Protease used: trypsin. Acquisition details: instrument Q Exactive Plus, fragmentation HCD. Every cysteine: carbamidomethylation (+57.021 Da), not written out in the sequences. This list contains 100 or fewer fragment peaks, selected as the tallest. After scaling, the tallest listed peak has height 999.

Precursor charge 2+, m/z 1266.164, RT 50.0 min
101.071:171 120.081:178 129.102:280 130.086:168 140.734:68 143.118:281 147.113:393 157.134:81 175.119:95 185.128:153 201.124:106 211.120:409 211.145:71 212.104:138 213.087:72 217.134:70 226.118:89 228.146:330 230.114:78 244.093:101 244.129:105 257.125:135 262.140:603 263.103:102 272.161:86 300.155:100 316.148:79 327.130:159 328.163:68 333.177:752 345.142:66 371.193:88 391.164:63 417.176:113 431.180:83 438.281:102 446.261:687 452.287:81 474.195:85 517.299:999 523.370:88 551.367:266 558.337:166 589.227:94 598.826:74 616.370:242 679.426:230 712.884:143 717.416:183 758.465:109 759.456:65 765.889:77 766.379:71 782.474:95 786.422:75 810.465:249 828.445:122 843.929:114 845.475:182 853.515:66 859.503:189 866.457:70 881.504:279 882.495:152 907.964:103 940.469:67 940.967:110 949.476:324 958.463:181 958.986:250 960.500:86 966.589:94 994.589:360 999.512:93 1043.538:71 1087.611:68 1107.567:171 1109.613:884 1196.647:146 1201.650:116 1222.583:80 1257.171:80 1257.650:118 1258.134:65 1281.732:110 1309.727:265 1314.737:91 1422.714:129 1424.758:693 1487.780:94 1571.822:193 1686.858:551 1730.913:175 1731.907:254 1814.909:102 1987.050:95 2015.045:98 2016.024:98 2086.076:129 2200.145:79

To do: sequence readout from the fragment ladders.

For the precursor at m/z 1266.164 in charge state 2+, the neutral mass is 2530.313 Da.

y ions in order from the C-terminus, measured from water plus a proton (19.018):
y1 147.113: +128.095 = K
y2 262.140: +115.027 = D
y3 333.177: +71.037 = A
y4 446.261: +113.084 = L/I
y5 517.299: +71.038 = A
y6 616.370: +99.071 = V
y7 717.416: +101.046 = T
y8 845.475: +128.059 = Q
y9 960.500: +115.025 = D
y10 1107.567: +147.067 = F
y? 1422.714: +315.147 = a gap (residues unknown)
Delta (MH+ - last y): 1108.61 = a gap (residues unknown)

Here is the b series, read from the N-terminus and starting from a proton (1.007):
b2 228.146: +227.139 = a gap, perhaps A + R, or L/I + N, or Q + V
b4 438.281: +210.135 = a gap, perhaps L/I + P
b5 551.367: +113.086 = L/I
b6 679.426: +128.059 = Q
b7 810.465: +131.039 = M
b8 881.504: +71.039 = A
b9 994.589: +113.085 = L/I
b10 1109.613: +115.024 = D
b11 1196.647: +87.034 = S
b12 1309.727: +113.080 = L/I
b13 1424.758: +115.031 = D
b14 1571.822: +147.064 = F
b15 1686.858: +115.036 = D
b16 1814.909: +128.051 = Q
b18 2015.045: +200.136 = a gap, perhaps L/I + S, or T + V
b19 2086.076: +71.031 = A

Sequence with mass gaps: (227.139 Da)(210.135 Da)LQMALDSLDFDQTVALADK. L = Leu or Ile.

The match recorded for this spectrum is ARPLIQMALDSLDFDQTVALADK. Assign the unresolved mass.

227.139 = AR (calculated 227.138)
210.135 = PL (calculated 210.137)
Calculated mass 2530.310 Da; observed 2530.313 Da.

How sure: confident, 99%
Labelled peaks: 101.071 -> immonium Q, 120.081 -> immonium F, 129.102 -> y1-H2O+, 130.086 -> y1-NH3+, 147.113 -> y1+, 157.134 -> internal-AL-CO, 185.128 -> internal-AL, 201.124 -> internal-SL, 211.120 -> b2-NH3+, 211.145 -> internal-PL, 212.104 -> internal-QT-H2O, 228.146 -> b2+, 230.114 -> internal-QT, 244.093 -> internal-DQ, 244.129 -> y2-H2O+, 262.140 -> y2+, 263.103 -> internal-DF, 272.161 -> internal-TVA, 300.155 -> internal-ALD, 316.148 -> y3-NH3+, 327.130 -> internal-DQT-H2O, 333.177 -> y3+, 345.142 -> internal-DQT, 371.193 -> internal-ALAD, 391.164 -> internal-FDQ, 431.180 -> internal-DSLD, 438.281 -> b4+, 446.261 -> y4+, 452.287 -> internal-PLIQ, 517.299 -> y5+, 523.370 -> a5+, 551.367 -> b5+, 598.826 -> b11++, 616.370 -> y6+, 679.426 -> b6+, 712.884 -> b13++, 717.416 -> y7+, 782.474 -> a7+, 786.422 -> b14++, 810.465 -> b7+, 828.445 -> y8-NH3+, 843.929 -> b15++, 845.475 -> y8+, 881.504 -> b8+, 907.964 -> b16++, 949.476 -> b17-H2O++, 960.500 -> y9+, 966.589 -> a9+, 994.589 -> b9+, 999.512 -> b18-NH3++, 1043.538 -> b19++, 1107.567 -> y10+, 1109.613 -> b10+, 1196.647 -> b11+, 1257.171 -> precursor-H2O++, 1257.650 -> precursor-NH3++, 1281.732 -> a12+, 1309.727 -> b12+, 1422.714 -> y13+, 1424.758 -> b13+, 1571.822 -> b14+, 1686.858 -> b15+, 1814.909 -> b16+, 2015.045 -> b18+, 2086.076 -> b19+